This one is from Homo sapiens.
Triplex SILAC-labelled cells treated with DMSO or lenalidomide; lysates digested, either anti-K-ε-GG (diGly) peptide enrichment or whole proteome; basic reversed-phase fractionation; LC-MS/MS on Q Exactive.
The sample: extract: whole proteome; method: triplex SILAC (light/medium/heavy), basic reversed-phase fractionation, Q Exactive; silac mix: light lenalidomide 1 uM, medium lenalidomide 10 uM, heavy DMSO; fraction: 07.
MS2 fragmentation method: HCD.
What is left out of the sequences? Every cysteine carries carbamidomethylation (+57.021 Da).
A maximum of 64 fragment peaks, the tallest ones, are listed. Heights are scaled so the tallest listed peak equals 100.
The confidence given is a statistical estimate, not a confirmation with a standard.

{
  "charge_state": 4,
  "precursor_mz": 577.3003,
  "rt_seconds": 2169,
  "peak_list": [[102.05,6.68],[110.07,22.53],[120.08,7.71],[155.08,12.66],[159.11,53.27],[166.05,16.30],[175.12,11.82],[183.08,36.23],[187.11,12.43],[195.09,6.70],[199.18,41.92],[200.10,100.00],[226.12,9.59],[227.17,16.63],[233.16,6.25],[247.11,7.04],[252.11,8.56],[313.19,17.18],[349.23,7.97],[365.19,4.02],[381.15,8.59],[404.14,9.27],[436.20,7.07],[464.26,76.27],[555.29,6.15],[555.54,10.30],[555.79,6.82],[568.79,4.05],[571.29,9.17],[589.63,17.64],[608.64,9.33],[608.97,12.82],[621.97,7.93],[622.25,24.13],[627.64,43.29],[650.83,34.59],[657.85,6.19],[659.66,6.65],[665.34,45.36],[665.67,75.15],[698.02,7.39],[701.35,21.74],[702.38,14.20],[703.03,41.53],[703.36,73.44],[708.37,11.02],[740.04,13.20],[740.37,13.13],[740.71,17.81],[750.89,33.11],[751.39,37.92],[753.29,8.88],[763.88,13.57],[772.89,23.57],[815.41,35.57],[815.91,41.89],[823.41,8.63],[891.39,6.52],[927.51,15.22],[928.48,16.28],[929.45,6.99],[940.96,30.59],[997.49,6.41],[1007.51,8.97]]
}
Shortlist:
1) AQIIGGHEVTPHSRPYMASVR (prob. 99%)
Mods: none
Error: -1.2 ppm
Share of listed intensity explained: 59%
Protein: Serine protease 57 (PRSS57, Q6UWY2)
Position in protein: 32-52
Species: Homo sapiens
Stretches of unproven order: A1-Q2, P11-R14, P15-V20
Annotated peaks:
200.10	b2
665.67	y18³⁺+i
703.36	y19³⁺+i
665.34	y18³⁺
627.64	y17³⁺
815.91	y14²⁺+i
703.03	y19³⁺
751.39	y13²⁺+i
183.08	b2-NH3
815.41	y14²⁺
650.83	y11²⁺
750.89	y13²⁺
940.96	y17²⁺
110.07	immonium H
701.35	y12²⁺
589.63	y15³⁺
313.19	b3
608.97	y16³⁺+i
175.12	y1
608.64	y16³⁺
823.41	y7
381.15	int GGHE
252.11	int GGH
929.45	b17-NH3²⁺
102.05	immonium E
365.19	int IGGH